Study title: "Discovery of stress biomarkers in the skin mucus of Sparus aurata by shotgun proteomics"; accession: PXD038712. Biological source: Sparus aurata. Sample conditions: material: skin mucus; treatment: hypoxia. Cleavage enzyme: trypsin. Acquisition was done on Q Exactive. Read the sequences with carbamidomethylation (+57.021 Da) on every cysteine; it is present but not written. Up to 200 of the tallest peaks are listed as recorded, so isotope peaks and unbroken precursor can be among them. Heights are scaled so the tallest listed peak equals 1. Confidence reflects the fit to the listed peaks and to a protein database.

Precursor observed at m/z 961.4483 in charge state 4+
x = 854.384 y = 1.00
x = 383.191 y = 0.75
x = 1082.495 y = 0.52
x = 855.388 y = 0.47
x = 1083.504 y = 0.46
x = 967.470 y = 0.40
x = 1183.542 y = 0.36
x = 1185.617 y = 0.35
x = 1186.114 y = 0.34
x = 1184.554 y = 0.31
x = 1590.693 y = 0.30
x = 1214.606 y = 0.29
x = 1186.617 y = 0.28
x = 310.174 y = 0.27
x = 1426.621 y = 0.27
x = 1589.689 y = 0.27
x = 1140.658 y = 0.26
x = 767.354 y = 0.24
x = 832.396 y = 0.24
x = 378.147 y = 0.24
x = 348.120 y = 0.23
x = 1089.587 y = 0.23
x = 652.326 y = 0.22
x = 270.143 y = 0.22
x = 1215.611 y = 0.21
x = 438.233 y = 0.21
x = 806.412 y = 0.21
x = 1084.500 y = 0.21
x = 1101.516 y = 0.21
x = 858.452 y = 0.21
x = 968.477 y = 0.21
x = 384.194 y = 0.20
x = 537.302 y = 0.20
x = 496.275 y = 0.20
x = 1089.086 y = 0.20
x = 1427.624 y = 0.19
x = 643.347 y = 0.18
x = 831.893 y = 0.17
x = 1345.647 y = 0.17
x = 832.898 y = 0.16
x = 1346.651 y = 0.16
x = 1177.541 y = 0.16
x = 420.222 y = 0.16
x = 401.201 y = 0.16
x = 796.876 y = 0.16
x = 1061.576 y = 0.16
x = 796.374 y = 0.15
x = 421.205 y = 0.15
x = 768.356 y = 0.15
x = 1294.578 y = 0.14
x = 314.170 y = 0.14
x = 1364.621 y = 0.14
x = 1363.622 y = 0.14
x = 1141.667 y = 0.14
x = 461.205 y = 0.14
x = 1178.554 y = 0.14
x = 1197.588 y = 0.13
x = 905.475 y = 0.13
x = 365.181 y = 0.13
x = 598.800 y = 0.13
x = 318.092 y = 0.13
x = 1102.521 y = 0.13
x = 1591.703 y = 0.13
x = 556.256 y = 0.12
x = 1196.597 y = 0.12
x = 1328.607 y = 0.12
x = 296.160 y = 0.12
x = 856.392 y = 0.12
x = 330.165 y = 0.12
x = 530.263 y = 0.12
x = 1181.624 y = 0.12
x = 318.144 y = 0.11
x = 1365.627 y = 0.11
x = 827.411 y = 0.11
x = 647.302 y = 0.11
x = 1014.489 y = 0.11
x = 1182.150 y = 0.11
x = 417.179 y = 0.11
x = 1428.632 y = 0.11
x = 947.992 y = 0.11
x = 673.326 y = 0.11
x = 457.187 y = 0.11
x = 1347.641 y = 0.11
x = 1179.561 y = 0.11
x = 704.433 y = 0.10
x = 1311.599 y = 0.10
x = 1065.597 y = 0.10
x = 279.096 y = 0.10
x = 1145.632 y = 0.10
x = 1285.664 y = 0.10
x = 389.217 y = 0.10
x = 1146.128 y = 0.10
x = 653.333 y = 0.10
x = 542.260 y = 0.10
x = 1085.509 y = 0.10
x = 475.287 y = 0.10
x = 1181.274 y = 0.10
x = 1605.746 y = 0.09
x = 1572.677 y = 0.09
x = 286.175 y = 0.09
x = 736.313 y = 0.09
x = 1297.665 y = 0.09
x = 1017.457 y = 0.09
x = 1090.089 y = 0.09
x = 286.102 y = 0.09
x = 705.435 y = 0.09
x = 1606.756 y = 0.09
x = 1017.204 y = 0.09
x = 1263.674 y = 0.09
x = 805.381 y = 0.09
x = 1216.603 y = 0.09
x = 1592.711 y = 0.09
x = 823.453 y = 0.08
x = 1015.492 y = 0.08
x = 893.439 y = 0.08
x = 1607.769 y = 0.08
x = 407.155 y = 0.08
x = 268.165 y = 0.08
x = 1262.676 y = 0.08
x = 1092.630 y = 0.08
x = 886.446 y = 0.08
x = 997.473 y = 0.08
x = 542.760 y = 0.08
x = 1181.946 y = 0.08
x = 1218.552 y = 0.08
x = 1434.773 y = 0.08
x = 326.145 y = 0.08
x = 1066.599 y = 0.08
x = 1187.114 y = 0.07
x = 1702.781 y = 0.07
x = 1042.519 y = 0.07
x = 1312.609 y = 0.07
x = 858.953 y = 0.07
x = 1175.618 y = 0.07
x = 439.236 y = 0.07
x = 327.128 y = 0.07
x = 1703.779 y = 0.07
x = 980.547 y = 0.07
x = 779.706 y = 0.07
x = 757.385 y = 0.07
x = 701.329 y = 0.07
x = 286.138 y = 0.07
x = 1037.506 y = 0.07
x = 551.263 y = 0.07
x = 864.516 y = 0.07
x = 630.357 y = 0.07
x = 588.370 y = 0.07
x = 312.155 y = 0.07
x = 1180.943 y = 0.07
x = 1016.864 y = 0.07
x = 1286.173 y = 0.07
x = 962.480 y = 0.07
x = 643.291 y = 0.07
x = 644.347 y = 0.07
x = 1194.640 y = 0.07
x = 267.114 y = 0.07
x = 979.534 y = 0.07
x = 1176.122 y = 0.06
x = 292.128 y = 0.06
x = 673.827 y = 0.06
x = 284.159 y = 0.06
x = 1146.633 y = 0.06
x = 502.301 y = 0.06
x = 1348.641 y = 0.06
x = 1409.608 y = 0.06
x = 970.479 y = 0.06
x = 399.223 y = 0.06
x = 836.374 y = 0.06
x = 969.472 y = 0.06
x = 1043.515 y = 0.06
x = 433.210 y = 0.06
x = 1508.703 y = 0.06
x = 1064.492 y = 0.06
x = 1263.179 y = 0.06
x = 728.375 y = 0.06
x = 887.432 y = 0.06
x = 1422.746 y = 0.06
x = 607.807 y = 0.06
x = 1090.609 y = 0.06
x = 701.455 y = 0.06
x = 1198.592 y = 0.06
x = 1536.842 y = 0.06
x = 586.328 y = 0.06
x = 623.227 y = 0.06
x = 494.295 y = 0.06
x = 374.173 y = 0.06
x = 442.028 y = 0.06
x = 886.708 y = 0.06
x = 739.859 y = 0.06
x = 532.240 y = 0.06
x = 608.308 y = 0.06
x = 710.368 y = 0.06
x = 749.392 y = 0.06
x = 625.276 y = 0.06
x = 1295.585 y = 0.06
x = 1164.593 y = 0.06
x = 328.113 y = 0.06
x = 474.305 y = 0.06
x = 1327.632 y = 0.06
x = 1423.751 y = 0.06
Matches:
1) MIGDLLNEQSLMYTALSEMIYDQTDISDDVQYK [99%]
Calculated monoisotopic mass: 3841.7624 Da | Matched intensity: 47% | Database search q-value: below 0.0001 | Protein: Amine oxidase (LOC115589981, A0A671U7Z9) | Organism: Sparus aurata | Stretches of unproven order: M1-D4, E8-Q9, T14-M19, Y32-K33
Ions assigned: 268.165 internal TAL-H2O, 279.096 internal YD, 286.138 internal IGD, 286.175 internal TAL, 292.128 internal QY, 310.174 y2, 312.155 internal LSE-H2O, 318.092 internal SDD, 330.165 internal LSE, 348.120 internal SEM, 374.173 internal EMI, 399.223 internal IGDL, 401.201 internal ALSE, 407.155 internal YDQ, 417.179 b4, 420.222 y3-H2O, 421.205 y3-NH3, 438.233 y3, 439.236 y3+i, 461.205 internal LSEM, 530.263 b5, 537.302 y4, 643.347 b6, 644.347 b6+i, 647.302 y11-H2O(2+), 652.326 y5, 653.333 y5+i, 757.385 b7, 767.354 y6, 768.356 y6+i, 836.374 y7-H2O, 854.384 y7, 855.388 y7+i, 856.392 y7+2i, 967.470 y8, 968.477 y8+i, 969.472 y8+2i, 970.479 y8+3i, 1014.489 b9, 1015.492 b9+i, 1064.492 y9-H2O, 1082.495 y9, 1083.504 y9+i, 1084.500 y9+2i, 1085.509 y9+3i, 1101.516 b10, 1102.521 b10+i, 1183.542 y10, 1184.554 y10+i, 1196.597 b11-H2O, 1197.588 b11-NH3, 1198.592 b11-NH3+i, 1214.606 b11, 1215.611 b11+i, 1294.578 y11-NH3, 1295.585 y11-NH3+i, 1311.599 y11, 1312.609 y11+i, 1327.632 b12-H2O, 1328.607 b12-NH3, 1345.647 b12, 1346.651 b12+i, 1409.608 y12-NH3, 1426.621 y12, 1427.624 y12+i, 1428.632 y12+2i, 1508.703 b13, 1572.677 y13-NH3, 1589.689 y13, 1590.693 y13+i, 1591.703 y13+2i, 1592.711 y13+3i, 1702.781 y14, 1703.779 y14+i
Apparently also in the isolation window: GLAFIQDPDGYWIEILSPNNMVSITS/3 at m/z 960.81, with 389.217 b4, 502.301 b5, 630.357 b6, 1177.541 b11, 1363.622 b12, 1605.746 b14